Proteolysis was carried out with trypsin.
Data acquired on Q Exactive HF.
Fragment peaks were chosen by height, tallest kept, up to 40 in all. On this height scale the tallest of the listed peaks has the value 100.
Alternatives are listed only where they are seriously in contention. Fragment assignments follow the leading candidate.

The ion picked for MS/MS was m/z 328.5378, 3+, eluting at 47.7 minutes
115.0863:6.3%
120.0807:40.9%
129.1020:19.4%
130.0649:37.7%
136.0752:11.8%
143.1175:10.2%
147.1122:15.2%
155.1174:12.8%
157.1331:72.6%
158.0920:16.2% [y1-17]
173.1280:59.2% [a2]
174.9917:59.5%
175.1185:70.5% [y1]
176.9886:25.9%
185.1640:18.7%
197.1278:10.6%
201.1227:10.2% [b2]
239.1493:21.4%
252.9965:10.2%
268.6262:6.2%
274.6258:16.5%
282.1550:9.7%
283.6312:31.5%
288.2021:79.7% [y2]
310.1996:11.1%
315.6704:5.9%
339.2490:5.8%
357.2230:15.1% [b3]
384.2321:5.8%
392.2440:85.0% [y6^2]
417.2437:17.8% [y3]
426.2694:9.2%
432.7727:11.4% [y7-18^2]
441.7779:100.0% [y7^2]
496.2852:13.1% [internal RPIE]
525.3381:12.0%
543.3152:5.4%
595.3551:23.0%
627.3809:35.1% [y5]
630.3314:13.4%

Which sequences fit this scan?
TVRPIEIR
Confidence: confident

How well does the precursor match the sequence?
The theoretical value, m/z 328.5381, yields a relative error of -0.8 ppm.